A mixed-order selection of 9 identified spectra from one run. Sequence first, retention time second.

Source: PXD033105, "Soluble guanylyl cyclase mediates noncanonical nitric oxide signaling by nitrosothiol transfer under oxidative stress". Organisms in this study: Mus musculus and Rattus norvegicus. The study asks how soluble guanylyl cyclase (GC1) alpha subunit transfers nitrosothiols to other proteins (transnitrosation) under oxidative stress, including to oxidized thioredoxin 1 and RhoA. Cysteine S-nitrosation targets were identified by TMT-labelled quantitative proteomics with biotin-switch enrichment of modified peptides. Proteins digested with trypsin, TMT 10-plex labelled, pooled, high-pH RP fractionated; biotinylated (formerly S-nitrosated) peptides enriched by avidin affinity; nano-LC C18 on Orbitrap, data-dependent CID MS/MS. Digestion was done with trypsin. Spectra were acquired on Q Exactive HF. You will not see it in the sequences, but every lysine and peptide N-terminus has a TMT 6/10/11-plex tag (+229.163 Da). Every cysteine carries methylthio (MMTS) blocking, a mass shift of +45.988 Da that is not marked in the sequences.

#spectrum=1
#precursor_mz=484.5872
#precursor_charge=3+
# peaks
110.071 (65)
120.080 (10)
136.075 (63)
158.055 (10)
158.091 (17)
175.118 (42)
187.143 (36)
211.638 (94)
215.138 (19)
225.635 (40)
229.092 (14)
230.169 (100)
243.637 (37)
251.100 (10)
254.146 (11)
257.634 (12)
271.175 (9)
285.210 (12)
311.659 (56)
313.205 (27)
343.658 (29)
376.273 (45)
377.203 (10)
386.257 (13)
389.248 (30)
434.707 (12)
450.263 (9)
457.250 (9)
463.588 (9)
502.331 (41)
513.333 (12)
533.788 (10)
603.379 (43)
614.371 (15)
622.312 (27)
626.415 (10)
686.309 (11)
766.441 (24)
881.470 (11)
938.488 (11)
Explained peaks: 110.071 is immonium H | 136.075 is immonium Y | 158.091 is y1-NH3 | 175.118 is y1 | 230.169 is intact tag | 257.634 is b2^2+ | 271.175 is y2-NH3 | 343.658 is b4^2+ | 377.203 is b1 | 389.248 is y3 | 450.263 is b2-CH4SO | 502.331 is y4 | 603.379 is y5 | 622.312 is b4-CH4SO | 686.309 is b4 | 766.441 is y6 | 881.470 is y7 | 938.488 is y8
Sequences that fit:
#1 M(+15.99)HGDYTLTLR	0.99
Retention time: 88.9 min

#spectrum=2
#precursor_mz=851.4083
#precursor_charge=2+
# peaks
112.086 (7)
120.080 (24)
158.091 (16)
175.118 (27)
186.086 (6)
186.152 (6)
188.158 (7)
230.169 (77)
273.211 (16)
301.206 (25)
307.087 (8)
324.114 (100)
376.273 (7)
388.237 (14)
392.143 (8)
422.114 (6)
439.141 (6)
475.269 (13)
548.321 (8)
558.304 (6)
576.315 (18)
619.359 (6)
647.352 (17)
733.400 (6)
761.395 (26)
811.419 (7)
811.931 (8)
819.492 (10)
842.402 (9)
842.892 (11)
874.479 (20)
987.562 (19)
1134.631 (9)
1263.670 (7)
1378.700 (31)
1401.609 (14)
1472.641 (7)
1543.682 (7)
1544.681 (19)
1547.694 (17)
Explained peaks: 112.086 is immonium R-NH3 | 120.080 is immonium F | 158.091 is y1-NH3 | 175.118 is y1 | 186.086 is internal-AN | 230.169 is intact tag | 273.211 is a1 | 301.206 is b1 | 307.087 is y2-NH3 | 324.114 is y2 | 388.237 is b2 | 392.143 is internal-FED | 422.114 is y3-NH3 | 439.141 is y3 | 475.269 is b3 | 548.321 is a4 | 558.304 is b4-H2O | 576.315 is b4 | 619.359 is a5 | 647.352 is b5 | 733.400 is a6 | 761.395 is b6 | 842.402 is precursor-H2O^2+ | 842.892 is precursor-NH3^2+ | 874.479 is b7 | 987.562 is b8 | 1134.631 is b9 | 1263.670 is b10 | 1378.700 is b11 | 1401.609 is y12
Sequences that fit:
#1 ASSTANLIFEDCR	0.99
Retention time: 166.5 min

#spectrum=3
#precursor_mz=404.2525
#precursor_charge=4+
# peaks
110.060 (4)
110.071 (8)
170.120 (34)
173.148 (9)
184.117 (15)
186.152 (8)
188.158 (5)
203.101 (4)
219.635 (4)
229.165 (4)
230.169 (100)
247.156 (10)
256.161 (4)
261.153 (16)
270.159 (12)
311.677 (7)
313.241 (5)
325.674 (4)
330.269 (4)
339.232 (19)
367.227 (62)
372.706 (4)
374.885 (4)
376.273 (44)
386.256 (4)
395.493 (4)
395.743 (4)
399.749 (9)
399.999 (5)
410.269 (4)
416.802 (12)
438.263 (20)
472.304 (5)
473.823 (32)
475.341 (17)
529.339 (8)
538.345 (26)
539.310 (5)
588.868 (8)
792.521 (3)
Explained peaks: 110.071 is immonium H | 184.117 is b1^2+ | 219.635 is b2^2+ | 230.169 is intact tag | 261.153 is b3-H2O^2+ | 270.159 is b3^2+ | 325.674 is b4-H2O^2+ | 339.232 is a1 | 367.227 is b1 | 376.273 is y1 | 399.749 is precursor-H2O^4+ | 399.999 is precursor-NH3^4+ | 410.269 is a2 | 416.802 is y3^2+ | 438.263 is b2 | 472.304 is internal-NK | 473.823 is y4^2+ | 475.341 is y2 | 529.339 is y5-H2O^2+ | 538.345 is y5^2+ | 539.310 is b3 | 588.868 is y6^2+
Sequences that fit:
#1 HATENKVK	0.99
Retention time: 41.9 min

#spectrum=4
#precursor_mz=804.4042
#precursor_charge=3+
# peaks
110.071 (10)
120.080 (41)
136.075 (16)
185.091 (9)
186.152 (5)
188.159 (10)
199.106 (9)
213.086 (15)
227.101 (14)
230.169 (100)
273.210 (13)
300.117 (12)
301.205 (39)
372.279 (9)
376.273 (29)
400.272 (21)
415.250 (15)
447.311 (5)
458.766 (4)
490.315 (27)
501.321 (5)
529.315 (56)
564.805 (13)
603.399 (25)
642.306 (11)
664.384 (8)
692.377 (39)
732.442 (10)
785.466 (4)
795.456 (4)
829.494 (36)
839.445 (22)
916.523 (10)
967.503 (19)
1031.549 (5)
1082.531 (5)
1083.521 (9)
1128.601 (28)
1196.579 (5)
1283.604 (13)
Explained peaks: 120.080 is immonium F | 136.075 is immonium Y | 185.091 is internal-SP | 199.106 is internal-PE-CO | 213.086 is internal-PD | 227.101 is internal-PE | 230.169 is intact tag | 273.210 is a1 | 300.117 is internal-SPD | 301.205 is b1 | 372.279 is a2 | 376.273 is y1 | 400.272 is b2 | 415.250 is y5^2+ | 458.766 is y6^2+ | 490.315 is y2 | 501.321 is a3 | 529.315 is b3 | 564.805 is y8^2+ | 603.399 is y3 | 664.384 is a4 | 692.377 is b4 | 732.442 is y4 | 829.494 is y5 | 839.445 is b5 | 916.523 is y6 | 967.503 is b6 | 1031.549 is y7 | 1082.531 is b7 | 1128.601 is y8 | 1196.579 is b8 | 1283.604 is b9
Sequences that fit:
#1 AVEYFQDNSPDSPELNK	0.99
Retention time: 154.0 min

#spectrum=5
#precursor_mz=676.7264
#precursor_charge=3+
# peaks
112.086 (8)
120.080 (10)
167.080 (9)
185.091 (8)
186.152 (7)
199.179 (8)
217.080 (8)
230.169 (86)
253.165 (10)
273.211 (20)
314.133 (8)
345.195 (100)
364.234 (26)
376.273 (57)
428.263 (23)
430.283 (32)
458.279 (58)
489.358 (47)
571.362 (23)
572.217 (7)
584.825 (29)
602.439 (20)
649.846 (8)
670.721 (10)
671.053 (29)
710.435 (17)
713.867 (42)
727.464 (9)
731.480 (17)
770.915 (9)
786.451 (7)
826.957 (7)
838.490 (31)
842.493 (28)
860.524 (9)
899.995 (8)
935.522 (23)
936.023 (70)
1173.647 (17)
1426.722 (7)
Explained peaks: 112.086 is immonium R-NH3 | 167.080 is internal-PS-H2O | 185.091 is internal-PS | 217.080 is internal-SE | 230.169 is intact tag | 314.133 is internal-PSE | 345.195 is b1 | 364.234 is b4^2+ | 376.273 is y1 | 428.263 is b5^2+ | 430.283 is a2 | 458.279 is b2 | 489.358 is y2 | 571.362 is b3 | 572.217 is internal-PSEEE | 584.825 is b8^2+ | 602.439 is y3 | 670.721 is precursor-H2O^3+ | 671.053 is precursor-NH3^3+ | 710.435 is b4-NH3 | 713.867 is b10^2+ | 727.464 is b4 | 731.480 is y4 | 826.957 is b12^2+ | 838.490 is b5-NH3 | 842.493 is y12^2+ | 860.524 is y5 | 1173.647 is y8 | 1426.722 is b10
Sequences that fit:
#1 DIIRQPSEEEIIK	0.99
Retention time: 129.5 min

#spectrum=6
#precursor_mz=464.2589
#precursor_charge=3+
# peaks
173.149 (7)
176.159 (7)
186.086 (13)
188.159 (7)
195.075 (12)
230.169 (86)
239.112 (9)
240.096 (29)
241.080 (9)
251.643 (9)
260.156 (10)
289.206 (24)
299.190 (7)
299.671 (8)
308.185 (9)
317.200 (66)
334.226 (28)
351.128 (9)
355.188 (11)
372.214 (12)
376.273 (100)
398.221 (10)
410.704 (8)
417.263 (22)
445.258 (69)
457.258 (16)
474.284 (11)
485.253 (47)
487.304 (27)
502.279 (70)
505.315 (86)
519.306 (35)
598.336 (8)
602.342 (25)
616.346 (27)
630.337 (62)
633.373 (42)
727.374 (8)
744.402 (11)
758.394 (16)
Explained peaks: 186.086 is internal-QG | 230.169 is intact tag | 289.206 is a1 | 308.185 is y3-H2O^2+ | 317.200 is b1 | 372.214 is y4-H2O^2+ | 376.273 is y1 | 417.263 is a2 | 445.258 is b2 | 474.284 is a3 | 485.253 is b3-NH3 | 487.304 is y2-H2O | 502.279 is b3 | 505.315 is y2 | 602.342 is a4 | 616.346 is y3-NH3 | 630.337 is b4 | 633.373 is y3 | 744.402 is y4-NH3 | 758.394 is b5
Sequences that fit:
#1 SQGQQQEK	0.99
Retention time: 36.2 min

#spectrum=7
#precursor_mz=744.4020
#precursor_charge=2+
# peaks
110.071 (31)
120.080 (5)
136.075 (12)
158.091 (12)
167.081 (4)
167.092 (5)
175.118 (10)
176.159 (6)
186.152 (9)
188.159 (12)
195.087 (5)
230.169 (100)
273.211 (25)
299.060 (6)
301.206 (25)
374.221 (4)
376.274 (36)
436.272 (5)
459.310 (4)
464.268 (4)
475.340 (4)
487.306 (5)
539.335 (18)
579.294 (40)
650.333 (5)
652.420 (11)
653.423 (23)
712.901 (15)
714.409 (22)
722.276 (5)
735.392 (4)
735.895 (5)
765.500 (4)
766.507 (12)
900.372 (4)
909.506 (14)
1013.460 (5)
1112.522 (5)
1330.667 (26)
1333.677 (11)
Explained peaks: 136.075 is immonium Y | 230.169 is intact tag | 273.211 is a1 | 301.206 is b1 | 376.274 is y1 | 436.272 is a2 | 464.268 is b2 | 475.340 is y2 | 579.294 is b3 | 650.333 is b4 | 735.392 is precursor-H2O^2+ | 735.895 is precursor-NH3^2+ | 900.372 is b6 | 909.506 is y6 | 1013.460 is b7 | 1112.522 is b8
Sequences that fit:
#1 AYDATCLVK	0.99
Retention time: 153.7 min

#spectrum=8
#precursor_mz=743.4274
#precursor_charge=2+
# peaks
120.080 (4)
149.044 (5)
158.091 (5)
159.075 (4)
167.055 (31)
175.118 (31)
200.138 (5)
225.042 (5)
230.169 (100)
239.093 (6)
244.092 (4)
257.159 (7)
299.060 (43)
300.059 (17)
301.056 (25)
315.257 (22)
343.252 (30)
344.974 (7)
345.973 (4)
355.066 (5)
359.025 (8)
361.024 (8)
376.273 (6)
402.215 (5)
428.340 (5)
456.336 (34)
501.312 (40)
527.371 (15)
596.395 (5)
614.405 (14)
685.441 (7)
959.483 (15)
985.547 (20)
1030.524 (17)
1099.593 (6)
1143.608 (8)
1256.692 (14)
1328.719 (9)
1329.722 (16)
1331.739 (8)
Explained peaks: 158.091 is y1-NH3 | 159.075 is internal-AS | 175.118 is y1 | 230.169 is intact tag | 244.092 is internal-QD | 257.159 is y2-NH3 | 315.257 is a1 | 343.252 is b1 | 428.340 is a2 | 456.336 is b2 | 501.312 is y4 | 527.371 is b3 | 596.395 is b4-H2O | 614.405 is b4 | 685.441 is b5 | 959.483 is y9 | 985.547 is b8 | 1030.524 is y10 | 1099.593 is b9 | 1143.608 is y11
Sequences that fit:
#1 LLASAGQDNIVR	0.99
Retention time: 128.3 min

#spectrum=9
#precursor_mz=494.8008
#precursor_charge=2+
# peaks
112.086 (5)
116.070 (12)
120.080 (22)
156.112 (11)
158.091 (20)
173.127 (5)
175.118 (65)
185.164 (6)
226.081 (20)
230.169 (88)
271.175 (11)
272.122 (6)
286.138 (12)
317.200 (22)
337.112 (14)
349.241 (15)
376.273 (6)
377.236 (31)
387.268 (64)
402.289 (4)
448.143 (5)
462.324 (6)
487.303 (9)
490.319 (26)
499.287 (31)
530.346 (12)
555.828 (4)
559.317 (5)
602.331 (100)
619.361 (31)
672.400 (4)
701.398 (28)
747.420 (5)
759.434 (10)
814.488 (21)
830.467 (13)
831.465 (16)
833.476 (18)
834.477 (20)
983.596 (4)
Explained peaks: 112.086 is immonium R-NH3 | 158.091 is y1-NH3 | 175.118 is y1 | 230.169 is intact tag | 271.175 is y2-NH3 | 272.122 is internal-GDV | 286.138 is internal-LGD | 317.200 is b1 | 387.268 is y3 | 402.289 is a2 | 487.303 is b3 | 559.317 is y5 | 602.331 is b4 | 672.400 is y6 | 701.398 is b5 | 814.488 is b6
Sequences that fit:
#1 SLGDVLR	0.99
Retention time: 120.3 min